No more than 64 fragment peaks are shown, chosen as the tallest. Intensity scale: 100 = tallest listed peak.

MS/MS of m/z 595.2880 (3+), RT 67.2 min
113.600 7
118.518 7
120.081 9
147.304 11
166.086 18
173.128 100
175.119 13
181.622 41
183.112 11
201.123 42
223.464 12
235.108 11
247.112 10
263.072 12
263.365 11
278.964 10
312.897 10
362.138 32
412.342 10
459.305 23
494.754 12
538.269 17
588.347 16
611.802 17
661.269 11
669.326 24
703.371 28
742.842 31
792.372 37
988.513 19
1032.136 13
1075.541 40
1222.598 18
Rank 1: TVVM[Oxidation]DFSGDIDEGVKR [very high]
Modifications: oxidation on M4
Formula: C75H122N20O28S
Calculated monoisotopic mass: 1782.8458 Da
Precursor error: -2.0 ppm
Backbone bonds with an ion: 10 of 15
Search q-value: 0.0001
Neutral mass: 1782.842 Da
Ions assigned: 173.128 -> a2, 201.123 -> b2, 1075.541 -> y10, 792.372 -> y14^2+, 362.138 -> VM[Oxidation]D internal, 742.842 -> y13^2+, 703.371 -> y6, 669.326 -> y12^2+, 459.305 -> y4, 988.513 -> y9, 1222.598 -> y11, 611.802 -> y11^2+, 538.269 -> y10^2+, 588.347 -> y5, 175.119 -> y1, 263.072 -> M[Oxidation]D internal, 494.754 -> y9^2+, 183.112 -> b2-H2O, 235.108 -> FS internal, 247.112 -> VM[Oxidation] internal, 120.081 -> immonium F

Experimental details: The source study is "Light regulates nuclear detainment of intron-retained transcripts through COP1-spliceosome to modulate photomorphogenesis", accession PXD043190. This sample is of Arabidopsis thaliana origin. Experimental condition: genotype: DCS1 overexpression (YFP tag); treatment: immunoprecipitation bait DCS1 (YFP tag). Proteolysis: trypsin. Recorded with HCD fragmentation (instrument: Orbitrap Fusion).